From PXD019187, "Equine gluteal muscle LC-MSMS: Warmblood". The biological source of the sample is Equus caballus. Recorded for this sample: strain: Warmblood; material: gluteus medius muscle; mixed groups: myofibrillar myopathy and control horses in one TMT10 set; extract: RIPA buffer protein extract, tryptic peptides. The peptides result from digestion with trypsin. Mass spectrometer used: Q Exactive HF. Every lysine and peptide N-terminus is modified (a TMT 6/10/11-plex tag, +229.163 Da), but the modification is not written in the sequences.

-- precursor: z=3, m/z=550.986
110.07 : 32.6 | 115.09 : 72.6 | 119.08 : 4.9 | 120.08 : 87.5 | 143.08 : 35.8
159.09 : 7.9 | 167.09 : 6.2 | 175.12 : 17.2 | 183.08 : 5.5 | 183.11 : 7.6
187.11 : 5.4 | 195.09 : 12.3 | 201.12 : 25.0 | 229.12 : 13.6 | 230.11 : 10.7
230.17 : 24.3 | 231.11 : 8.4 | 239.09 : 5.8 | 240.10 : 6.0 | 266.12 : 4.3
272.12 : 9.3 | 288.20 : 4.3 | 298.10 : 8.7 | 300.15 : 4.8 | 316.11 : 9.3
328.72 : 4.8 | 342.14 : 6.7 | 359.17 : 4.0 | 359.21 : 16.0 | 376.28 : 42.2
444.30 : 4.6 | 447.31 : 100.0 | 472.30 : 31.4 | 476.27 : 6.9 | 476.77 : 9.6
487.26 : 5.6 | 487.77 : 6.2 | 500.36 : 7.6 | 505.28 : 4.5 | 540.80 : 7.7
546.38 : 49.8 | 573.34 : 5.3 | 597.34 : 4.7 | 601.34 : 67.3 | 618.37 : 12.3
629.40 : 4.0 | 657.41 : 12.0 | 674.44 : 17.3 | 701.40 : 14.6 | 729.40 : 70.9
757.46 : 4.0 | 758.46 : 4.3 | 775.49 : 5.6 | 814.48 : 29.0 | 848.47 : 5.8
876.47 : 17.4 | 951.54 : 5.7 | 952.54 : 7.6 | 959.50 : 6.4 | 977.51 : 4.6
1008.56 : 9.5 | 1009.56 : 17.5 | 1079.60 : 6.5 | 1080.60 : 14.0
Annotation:
376.28 y1 +K
447.31 y2 +A
546.38 y3 +V
674.44 y4 +Q
775.49 y5 +T
359.21 b1 +E
472.30 b2 +L
601.34 b3 +E
729.40 b4 +Q
876.47 b5 +F
977.51 b6 +T
657.41 y4-NH3
758.46 y5-NH3
959.50 b6-H2O
444.30 a2
573.34 a3
701.40 a4
848.47 a5
230.11 int TQ
120.08 F immonium
230.17 cleaved tag
Shortlist:
1. ELEQFTQVAK | 99%
Modified residues: only the fixed ones | Chemical formula: C69[13C]8H125N15[15N]2O22 | Calculated monoisotopic mass: 1649.9394 Da | Share of listed intensity explained: 55% | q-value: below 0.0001 | Protein match: NADH dehydrogenase [ubiquinone] 1 beta subcomplex subunit 10 (NDUFB10, F6W720) | Species: Equus caballus | Neutral mass: 1649.936 Da | Residues the ladder does not order: none